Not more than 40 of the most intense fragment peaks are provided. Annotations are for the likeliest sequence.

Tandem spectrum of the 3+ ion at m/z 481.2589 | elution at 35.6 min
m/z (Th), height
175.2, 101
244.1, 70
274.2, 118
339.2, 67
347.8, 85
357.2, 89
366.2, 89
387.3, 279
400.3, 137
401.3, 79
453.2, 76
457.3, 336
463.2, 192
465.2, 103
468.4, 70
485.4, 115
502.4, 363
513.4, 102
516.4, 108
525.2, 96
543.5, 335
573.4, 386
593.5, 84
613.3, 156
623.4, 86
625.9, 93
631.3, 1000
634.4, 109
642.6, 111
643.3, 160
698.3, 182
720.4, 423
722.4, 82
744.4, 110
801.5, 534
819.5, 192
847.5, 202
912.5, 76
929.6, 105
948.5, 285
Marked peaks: [(175.2, "y1 +R"), (274.2, "y2 +V"), (387.3, "y3 +I"), (502.4, "y4 +D"), (631.3, "y5 +E"), (744.4, "y6 +I"), (801.5, "y7 +G"), (929.6, "y8 +Q"), (465.2, "y8 2+"), (643.3, "y11 2+ +QDL"), (400.3, "b4"), (513.4, "b5 +L"), (698.3, "b7 +QG"), (613.3, "y5-H2O"), (623.4, "b6-H2O"), (485.4, "y4-NH3 or a5"), (634.4, "b12 2+ or y11-H2O 2+")]
Call: GVQDLQGIEDIVR
Probability: 99%
PTMs: none | Theoretical neutral mass: 1440.7573 Da | Bond coverage: 10 of 12 | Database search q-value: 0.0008 | Measured neutral mass: 1440.755 Da | Stretches of unproven order: G1-V2, Q3-D4

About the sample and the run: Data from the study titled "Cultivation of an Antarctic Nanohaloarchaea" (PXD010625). The protease used was trypsin. Mass spectrometer: Orbitrap Fusion Lumos. Fragment tolerance: 0.5 m/z.